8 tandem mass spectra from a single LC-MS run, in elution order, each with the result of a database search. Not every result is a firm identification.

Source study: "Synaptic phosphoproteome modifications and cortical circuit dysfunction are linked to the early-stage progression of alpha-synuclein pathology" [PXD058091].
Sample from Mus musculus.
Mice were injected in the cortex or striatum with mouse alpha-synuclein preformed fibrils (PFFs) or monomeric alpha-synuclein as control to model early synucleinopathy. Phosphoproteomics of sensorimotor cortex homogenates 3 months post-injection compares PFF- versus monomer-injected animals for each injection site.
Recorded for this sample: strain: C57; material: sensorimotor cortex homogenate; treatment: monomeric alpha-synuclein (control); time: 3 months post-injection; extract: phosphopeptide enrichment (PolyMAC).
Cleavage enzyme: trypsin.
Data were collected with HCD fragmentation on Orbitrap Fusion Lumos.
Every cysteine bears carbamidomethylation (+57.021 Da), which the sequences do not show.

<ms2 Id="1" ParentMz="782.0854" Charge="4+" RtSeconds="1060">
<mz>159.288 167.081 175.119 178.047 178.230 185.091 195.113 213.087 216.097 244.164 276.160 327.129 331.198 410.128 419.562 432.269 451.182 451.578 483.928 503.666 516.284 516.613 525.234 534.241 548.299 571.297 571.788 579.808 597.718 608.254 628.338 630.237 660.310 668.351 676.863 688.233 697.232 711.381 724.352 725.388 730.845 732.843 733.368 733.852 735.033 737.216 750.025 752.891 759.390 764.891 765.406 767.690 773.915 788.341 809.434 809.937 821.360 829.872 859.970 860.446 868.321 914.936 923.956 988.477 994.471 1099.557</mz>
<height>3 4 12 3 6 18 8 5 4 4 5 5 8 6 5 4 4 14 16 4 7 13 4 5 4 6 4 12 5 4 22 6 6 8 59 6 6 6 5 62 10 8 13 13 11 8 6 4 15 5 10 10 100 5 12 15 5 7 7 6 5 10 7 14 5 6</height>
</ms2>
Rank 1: QRS(ph)HS(ph)GTS(ph)PDNTAPPPPPPRPQPSHSR (0.30); else QRS(ph)HSGT(ph)S(ph)PDNTAPPPPPPRPQPSHSR (0.20); else QRSHS(ph)GT(ph)S(ph)PDNTAPPPPPPRPQPSHSR (0.15); else QRS(ph)HSGTS(ph)PDNT(ph)APPPPPPRPQPSHSR (0.05); else something else (0.30)
Assignments for the first candidate: 167.081 -> int PS-H2O | 175.119 -> y1+ | 185.091 -> int PS | 195.113 -> int PP | 213.087 -> int PD | 216.097 -> int NT | 327.129 -> int PDN | 451.578 -> y12+++ | 483.928 -> y13+++ | 516.284 -> y14+++ | 571.297 -> y10-NH3++ | 579.808 -> y10++ | 628.338 -> y11++ | 668.351 -> y12-NH3++ | 676.863 -> y12++ | 725.388 -> y13++ | 765.406 -> y14-NH3++ | 773.915 -> y14++ | 809.434 -> y15++ | 809.937 -> y15++ isotope

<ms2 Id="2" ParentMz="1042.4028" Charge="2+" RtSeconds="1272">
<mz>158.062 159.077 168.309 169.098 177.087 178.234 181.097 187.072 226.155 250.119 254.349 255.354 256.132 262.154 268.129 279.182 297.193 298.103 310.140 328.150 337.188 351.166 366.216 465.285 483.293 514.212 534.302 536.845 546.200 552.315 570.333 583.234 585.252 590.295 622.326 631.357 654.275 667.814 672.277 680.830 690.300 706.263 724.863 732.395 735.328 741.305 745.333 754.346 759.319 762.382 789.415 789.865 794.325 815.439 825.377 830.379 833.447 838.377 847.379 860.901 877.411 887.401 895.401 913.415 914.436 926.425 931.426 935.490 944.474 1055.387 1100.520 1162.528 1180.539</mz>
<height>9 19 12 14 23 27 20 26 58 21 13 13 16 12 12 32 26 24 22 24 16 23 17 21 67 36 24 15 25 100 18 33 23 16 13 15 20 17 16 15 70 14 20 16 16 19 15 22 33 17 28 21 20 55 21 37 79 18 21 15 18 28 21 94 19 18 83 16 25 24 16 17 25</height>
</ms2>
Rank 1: KPASVS(ph)PTT(ph)PTS(ph)PTEGEAS (0.35); else KPASVS(ph)PT(ph)TPTS(ph)PTEGEAS (0.20); else KPASVSPT(ph)T(ph)PTS(ph)PTEGEAS (0.15); else something else (0.30)
Assignments for the first candidate: 159.077 -> y2-H2O+ | 177.087 -> y2+ | 226.155 -> b2+ | 256.132 -> int PAS | 279.182 -> b3-H2O+ | 297.193 -> b3+ | 310.140 -> int PTE-H2O | 328.150 -> int PTE | 366.216 -> b4-H2O+ | 465.285 -> b5-H2O+ | 483.293 -> b5+ | 514.212 -> int PTEGE | 552.315 -> b6-H3PO4+ | 585.252 -> int PTEGEA | 672.277 -> y7-H2O+ | 690.300 -> y7+ | 759.319 -> y8-H3PO4+ | 830.379 -> b8-H2O+ | 931.426 -> b9-H3PO4+ | 1055.387 -> y10+

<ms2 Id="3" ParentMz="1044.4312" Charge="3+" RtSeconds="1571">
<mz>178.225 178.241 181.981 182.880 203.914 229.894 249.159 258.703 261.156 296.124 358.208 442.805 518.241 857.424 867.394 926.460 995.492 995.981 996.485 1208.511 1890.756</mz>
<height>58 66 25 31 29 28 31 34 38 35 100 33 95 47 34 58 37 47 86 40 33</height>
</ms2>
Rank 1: T(ph)PDGGHSSQEIKSETSSNPSS(ph)PEICPNK selected as M+1 (0.25); else TPDGGHSSQEIKSETSS(ph)NPSS(ph)PEICPNK selected as M+1 (0.05); else something else (0.70)
Assignments for the first candidate: 261.156 -> y2+ | 296.124 -> b3-H3PO4+ | 358.208 -> y3+ | 518.241 -> y4+ | 857.424 -> y7+ | 1208.511 -> y10+

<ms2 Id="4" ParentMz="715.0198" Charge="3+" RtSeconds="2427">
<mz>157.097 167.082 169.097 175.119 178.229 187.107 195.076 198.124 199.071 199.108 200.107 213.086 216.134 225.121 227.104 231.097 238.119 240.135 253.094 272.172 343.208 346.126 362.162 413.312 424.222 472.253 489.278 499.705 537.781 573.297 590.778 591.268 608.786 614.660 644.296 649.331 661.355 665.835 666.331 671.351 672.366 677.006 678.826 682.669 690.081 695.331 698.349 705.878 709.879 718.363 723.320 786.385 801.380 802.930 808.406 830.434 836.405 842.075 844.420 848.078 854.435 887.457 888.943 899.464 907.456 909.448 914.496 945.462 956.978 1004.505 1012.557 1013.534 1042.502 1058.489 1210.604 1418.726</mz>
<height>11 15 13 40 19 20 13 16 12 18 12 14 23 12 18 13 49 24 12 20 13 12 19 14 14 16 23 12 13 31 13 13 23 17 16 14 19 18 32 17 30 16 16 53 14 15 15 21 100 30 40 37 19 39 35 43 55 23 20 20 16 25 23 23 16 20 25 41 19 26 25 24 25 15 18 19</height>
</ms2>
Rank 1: TTS(ph)PASVPTAHLIHQTTGSR selected as M+1 (0.50); else TT(ph)SPASVPTAHLIHQTTGSR selected as M+1 (0.25); else T(ph)TSPASVPTAHLIHQTTGSR selected as M+1 (0.15)
Assignments for the first candidate: 175.119 -> y1+ | 573.297 -> b12-H3PO4++ | 649.331 -> y6+ | 661.355 -> y12++ | 678.826 -> b13++ | 709.879 -> y13++ | 786.385 -> y7+ | 802.930 -> y15++ | 899.464 -> y8+ | 1012.557 -> y9+ | 1418.726 -> y13+

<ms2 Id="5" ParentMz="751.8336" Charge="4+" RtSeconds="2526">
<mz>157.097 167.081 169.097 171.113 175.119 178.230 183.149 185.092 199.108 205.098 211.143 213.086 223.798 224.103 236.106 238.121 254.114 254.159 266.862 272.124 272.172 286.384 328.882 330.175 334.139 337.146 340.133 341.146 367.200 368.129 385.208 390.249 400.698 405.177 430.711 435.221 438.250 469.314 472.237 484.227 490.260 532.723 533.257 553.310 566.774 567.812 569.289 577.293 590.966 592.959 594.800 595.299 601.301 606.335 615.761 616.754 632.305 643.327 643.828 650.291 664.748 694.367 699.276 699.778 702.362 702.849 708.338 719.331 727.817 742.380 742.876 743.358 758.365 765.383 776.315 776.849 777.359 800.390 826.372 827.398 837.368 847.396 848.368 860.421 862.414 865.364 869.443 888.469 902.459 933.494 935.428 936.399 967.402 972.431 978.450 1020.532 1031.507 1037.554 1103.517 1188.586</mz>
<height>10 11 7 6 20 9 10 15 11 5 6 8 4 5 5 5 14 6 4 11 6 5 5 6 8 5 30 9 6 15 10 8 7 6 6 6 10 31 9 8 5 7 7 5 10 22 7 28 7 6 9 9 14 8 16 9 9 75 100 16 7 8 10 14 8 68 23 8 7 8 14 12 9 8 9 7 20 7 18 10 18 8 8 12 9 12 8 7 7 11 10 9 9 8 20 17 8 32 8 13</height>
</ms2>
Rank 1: TPEGRAS(ph)PALGSGHHDGSGDSLEMSSLDR selected as M+1 (0.45); else T(ph)PEGRASPALGSGHHDGSGDSLEMSSLDR selected as M+1 (0.10); else TPEGRASPALGSGHHDGSGDS(ph)LEMSSLDR selected as M+1 (0.10); else TPEGRASPALGSGHHDGS(ph)GDSLEMSSLDR selected as M+1 (0.10); else something else (0.25)
Assignments for the first candidate: 171.113 -> a2+ | 175.119 -> y1+ | 199.108 -> b2+ | 490.260 -> y4+ | 577.293 -> y5+ | 708.338 -> y6+ | 837.368 -> y7+

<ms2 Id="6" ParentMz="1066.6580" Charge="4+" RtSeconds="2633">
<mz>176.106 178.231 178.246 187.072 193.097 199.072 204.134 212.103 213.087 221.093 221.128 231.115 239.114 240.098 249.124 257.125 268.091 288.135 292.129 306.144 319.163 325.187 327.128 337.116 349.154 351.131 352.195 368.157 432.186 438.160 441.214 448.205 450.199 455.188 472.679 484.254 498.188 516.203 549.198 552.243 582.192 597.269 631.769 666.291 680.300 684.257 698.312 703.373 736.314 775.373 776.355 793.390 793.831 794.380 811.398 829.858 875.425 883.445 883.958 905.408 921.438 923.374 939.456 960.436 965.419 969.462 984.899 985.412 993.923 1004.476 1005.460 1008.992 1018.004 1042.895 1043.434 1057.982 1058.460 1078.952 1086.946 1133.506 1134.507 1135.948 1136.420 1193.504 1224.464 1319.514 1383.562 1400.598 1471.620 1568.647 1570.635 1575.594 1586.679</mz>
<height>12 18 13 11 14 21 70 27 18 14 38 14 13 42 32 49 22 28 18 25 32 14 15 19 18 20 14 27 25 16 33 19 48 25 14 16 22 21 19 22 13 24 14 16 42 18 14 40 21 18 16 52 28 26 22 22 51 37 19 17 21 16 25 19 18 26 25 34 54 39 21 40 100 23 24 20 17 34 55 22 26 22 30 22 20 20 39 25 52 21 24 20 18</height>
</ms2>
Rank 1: FTGYQTIQQQS(ph)SSETEGEGGNT(ph)ADASS(ph)EEEGDRVEDGK (0.15); else FTGYQTIQQQS(ph)SSETEGEGGNTADAS(ph)S(ph)EEEGDRVEDGK (0.10); else FTGYQTIQQQSS(ph)SETEGEGGNT(ph)ADASS(ph)EEEGDRVEDGK (0.10); else FTGYQTIQQQSSS(ph)ETEGEGGNT(ph)ADASS(ph)EEEGDRVEDGK (0.10); else something else (0.55)
Assignments for the first candidate: 204.134 -> y2+ | 221.128 -> a2+ | 231.115 -> b2-H2O+ | 249.124 -> b2+ | 288.135 -> b3-H2O+ | 306.144 -> b3+ | 319.163 -> y3+ | 352.195 -> y6++ | 448.205 -> y4+ | 450.199 -> int TGYQ | 597.269 -> b5+ | 631.769 -> y11++ | 666.291 -> y12-H3PO4++ | 680.300 -> b6-H2O+ | 698.312 -> b6+ | 703.373 -> y6+ | 793.390 -> b7-H2O+ | 794.380 -> b7-NH3+ | 811.398 -> b7+ | 875.425 -> y8+ | 921.438 -> b8-H2O+ | 939.456 -> b8+ | 1004.476 -> y9+ | 1042.895 -> y20-H3PO4++ | 1133.506 -> y10+ | 1134.507 -> y10+ isotope | 1135.948 -> y22-H3PO4++

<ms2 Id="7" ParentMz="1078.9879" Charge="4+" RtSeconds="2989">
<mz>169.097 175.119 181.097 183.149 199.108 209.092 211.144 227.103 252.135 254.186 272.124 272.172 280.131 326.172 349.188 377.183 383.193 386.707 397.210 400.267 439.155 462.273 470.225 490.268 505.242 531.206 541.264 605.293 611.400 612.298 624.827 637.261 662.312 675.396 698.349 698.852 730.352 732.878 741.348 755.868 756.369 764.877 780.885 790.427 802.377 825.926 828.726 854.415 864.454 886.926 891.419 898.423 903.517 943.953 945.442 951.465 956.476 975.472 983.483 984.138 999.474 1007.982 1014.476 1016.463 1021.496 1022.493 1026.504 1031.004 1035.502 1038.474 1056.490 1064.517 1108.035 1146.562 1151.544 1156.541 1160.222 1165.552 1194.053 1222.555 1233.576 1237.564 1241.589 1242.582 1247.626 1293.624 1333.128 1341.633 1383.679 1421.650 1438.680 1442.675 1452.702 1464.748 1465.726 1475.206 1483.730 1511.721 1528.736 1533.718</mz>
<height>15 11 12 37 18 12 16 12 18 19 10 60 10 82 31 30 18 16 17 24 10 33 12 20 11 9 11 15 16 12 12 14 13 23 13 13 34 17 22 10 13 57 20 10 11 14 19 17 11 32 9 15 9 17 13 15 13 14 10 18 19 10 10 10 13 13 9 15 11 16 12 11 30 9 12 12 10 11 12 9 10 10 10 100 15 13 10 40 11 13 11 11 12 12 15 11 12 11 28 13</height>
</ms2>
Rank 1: EPAPLN(deam)GSAAELPAT(ph)KEENQTGPTT(ph)TPSDTQDLDM(ox)KKPR (0.30); else EPAPLNGSAAELPAT(ph)KEENQTGPTTTPS(ph)DTQDLDM(ox)KKPR selected as M+1 (0.20); else EPAPLNGS(ph)AAELPATKEENQTGPTTTPS(ph)DTQDLDM(ox)KKPR selected as M+1 (0.15); else EPAPLNGSAAELPATKEENQTGPTTT(ph)PS(ph)DTQDLDM(ox)KKPR selected as M+1 (0.05); else something else (0.30)
Assignments for the first candidate: 175.119 -> y1+ | 199.108 -> a2+ | 209.092 -> b2-H2O+ | 227.103 -> b2+ | 272.124 -> int AAE | 272.172 -> y2+ | 280.131 -> b3-H2O+ | 326.172 -> int PLN(deam) | 377.183 -> b4-H2O+ | 383.193 -> int PLN(deam)G | 386.707 -> y6-H2O++ | 397.210 -> int APLN(deam) | 400.267 -> y3+ | 470.225 -> int PLN(deam)GS | 490.268 -> b5-H2O+ | 541.264 -> int PLN(deam)GSA | 605.293 -> b6-H2O+ | 611.400 -> y5-CH4SO+ | 662.312 -> b7-H2O+ | 675.396 -> y5+ | 764.877 -> y13-H2O++ | 790.427 -> y6+ | 891.419 -> b10-H2O+ | 903.517 -> y7+ | 1038.474 -> b11+ | 1108.035 -> y20-H3PO4++ | 1528.736 -> y13-H2O+

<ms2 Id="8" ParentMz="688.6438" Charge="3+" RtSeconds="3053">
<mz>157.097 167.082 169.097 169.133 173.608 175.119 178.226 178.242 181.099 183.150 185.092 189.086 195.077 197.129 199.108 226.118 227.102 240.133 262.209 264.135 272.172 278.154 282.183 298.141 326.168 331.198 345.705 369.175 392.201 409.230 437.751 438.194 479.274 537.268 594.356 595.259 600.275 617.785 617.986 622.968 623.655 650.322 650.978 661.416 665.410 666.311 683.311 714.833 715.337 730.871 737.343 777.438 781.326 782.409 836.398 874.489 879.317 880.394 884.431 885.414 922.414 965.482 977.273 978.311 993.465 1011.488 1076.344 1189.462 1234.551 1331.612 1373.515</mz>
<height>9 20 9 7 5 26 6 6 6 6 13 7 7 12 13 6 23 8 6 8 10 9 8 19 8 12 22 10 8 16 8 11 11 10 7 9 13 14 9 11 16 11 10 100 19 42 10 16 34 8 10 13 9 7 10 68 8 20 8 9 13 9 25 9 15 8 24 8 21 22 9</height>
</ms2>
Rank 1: RQS(ph)S(ph)QDDVLPSPALPHR selected as M+1 (0.90)
Assignments: 175.119 -> y1+ | 282.183 -> int PAL | 345.705 -> y6++ | 392.201 -> y3-NH3+ | 409.230 -> y3+ | 437.751 -> y8++ | 777.438 -> y7+ | 874.489 -> y8+ | 977.273 -> b7+ | 1076.344 -> b8+ | 1373.515 -> b11+